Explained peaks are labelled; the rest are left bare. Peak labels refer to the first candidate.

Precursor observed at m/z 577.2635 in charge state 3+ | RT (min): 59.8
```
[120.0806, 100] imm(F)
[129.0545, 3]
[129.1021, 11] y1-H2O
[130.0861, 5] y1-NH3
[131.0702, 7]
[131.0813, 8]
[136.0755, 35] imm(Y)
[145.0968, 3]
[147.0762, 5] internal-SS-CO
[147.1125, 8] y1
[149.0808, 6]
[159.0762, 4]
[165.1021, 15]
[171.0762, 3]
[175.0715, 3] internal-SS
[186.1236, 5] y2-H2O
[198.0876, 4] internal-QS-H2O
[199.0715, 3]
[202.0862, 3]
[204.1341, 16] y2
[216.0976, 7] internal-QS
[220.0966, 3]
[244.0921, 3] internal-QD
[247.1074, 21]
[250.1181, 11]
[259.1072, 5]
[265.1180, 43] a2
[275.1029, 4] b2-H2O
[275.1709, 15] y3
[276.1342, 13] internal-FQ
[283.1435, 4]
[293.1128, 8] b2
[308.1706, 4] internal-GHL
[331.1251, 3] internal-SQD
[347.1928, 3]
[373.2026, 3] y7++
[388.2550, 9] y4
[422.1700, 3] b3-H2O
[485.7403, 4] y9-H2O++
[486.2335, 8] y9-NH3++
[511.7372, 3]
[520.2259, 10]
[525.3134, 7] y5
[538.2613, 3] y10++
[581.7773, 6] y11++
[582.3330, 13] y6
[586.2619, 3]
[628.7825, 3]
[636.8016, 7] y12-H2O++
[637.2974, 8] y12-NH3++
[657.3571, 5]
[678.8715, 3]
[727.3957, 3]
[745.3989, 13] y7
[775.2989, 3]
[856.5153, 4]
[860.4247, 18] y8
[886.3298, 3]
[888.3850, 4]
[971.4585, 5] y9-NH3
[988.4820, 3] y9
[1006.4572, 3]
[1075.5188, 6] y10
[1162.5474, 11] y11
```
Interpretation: EYFQSSQDYGHLAGK 0.99
Calculated monoisotopic mass: 1728.7744 Da | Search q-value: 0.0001 | Measured neutral mass: 1728.769 Da | Residues whose order the peaks leave open: E1-Y2, F3-Q4

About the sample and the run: Derived from Marchantia polymorpha. The peptides result from digestion with trypsin. The spectra come from Orbitrap Exploris 480, and fragmentation was by HCD.